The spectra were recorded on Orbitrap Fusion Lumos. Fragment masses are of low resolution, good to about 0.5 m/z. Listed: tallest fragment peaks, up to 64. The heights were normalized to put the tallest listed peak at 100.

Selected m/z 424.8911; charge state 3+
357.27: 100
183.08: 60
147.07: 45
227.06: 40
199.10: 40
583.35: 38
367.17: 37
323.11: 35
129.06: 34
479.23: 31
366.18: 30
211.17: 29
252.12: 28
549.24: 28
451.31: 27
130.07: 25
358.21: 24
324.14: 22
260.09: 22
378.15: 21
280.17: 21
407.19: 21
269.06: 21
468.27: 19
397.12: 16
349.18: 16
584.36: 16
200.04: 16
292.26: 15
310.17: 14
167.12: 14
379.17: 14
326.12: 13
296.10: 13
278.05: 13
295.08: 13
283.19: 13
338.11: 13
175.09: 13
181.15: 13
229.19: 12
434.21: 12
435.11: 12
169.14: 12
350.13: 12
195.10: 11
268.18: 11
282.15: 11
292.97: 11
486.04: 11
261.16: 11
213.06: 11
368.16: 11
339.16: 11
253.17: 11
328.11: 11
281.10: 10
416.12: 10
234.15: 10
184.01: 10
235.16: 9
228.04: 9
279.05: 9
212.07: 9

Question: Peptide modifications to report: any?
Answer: Yes, it has phosphorylation on S3.

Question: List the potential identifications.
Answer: AQS[Phospho]PLLPEPLK
Match confidence: 99%

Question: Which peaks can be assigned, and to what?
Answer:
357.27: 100 [y_3]
183.08: 60 [b_2-NH3]
147.07: 45 [y_1]
227.06: 40 [?]
199.10: 40 [?]
583.35: 38 [y_5]
367.17: 37 [b_3]
323.11: 35 [?]
129.06: 34 [y_1-H2O]
479.23: 31 [b_5-H3PO4]
366.18: 30 [b_4-H3PO4]
211.17: 29 [?]
252.12: 28 [?]
549.24: 28 [?]
451.31: 27 [?]
130.07: 25 [?]
358.21: 24 [y_3 isotope]
324.14: 22 [?]
260.09: 22 [?]
378.15: 21 [?]
280.17: 21 [?]
407.19: 21 [?]
269.06: 21 [?]
468.27: 19 [y_4-H2O]
397.12: 16 [?]
349.18: 16 [?]
584.36: 16 [y_5 isotope]
200.04: 16 [?]
292.26: 15 [y_5^2+]
310.17: 14 [?]
167.12: 14 [?]
379.17: 14 [?]
326.12: 13 [?]
296.10: 13 [?]
278.05: 13 [?]
295.08: 13 [?]
283.19: 13 [?]
338.11: 13 [?]
175.09: 13 [?]
181.15: 13 [?]
229.19: 12 [?]
434.21: 12 [?]
435.11: 12 [?]
169.14: 12 [?]
350.13: 12 [?]
195.10: 11 [?]
268.18: 11 [?]
282.15: 11 [?]
292.97: 11 [?]
486.04: 11 [?]
261.16: 11 [?]
213.06: 11 [?]
368.16: 11 [b_3 isotope]
339.16: 11 [?]
253.17: 11 [?]
328.11: 11 [?]
281.10: 10 [?]
416.12: 10 [?]
234.15: 10 [?]
184.01: 10 [?]
235.16: 9 [?]
228.04: 9 [?]
279.05: 9 [?]
212.07: 9 [?]

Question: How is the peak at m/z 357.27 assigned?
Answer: The peak at m/z 357.27 is the ion y_3, which here means the last 3 residues (PLK), charge 1+.

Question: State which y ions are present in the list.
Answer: y1, y3 and y5.